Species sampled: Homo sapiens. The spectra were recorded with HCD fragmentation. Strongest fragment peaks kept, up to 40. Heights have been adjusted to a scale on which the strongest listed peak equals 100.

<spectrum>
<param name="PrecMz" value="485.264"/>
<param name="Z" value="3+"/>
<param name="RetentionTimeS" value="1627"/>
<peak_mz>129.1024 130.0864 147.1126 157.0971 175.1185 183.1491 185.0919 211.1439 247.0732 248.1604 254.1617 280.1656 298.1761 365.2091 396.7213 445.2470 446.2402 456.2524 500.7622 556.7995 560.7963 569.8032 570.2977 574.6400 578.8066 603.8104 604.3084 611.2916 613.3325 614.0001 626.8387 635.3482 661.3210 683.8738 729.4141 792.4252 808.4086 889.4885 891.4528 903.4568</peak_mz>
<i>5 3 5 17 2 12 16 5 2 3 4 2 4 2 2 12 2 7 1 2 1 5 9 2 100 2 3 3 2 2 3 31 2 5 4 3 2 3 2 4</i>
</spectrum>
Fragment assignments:
m/z 129.1024: y1-H2O+
m/z 130.0864: y1-NH3+
m/z 147.1126: y1+
m/z 157.0971: a2+
m/z 183.1491: int(PL-CO)
m/z 185.0919: b2+
m/z 211.1439: int(PL)
m/z 248.1604: y2+
m/z 254.1617: int(PR)
m/z 280.1656: b3-H2O+
m/z 298.1761: b3+
m/z 456.2524: y13+++
m/z 569.8032: y11-H2O++
m/z 570.2977: y11-NH3++
m/z 578.8066: y11++
m/z 603.8104: b12++
m/z 604.3084: b12++ iso1
m/z 626.8387: y12-NH3++
m/z 683.8738: y13++
m/z 903.4568: y9+
Candidate peptides:
1. SPLPRPNGTANTTK (confident)
Mods: none | Formula: C61H104N20O21 | Cleavages seen: 6 of 13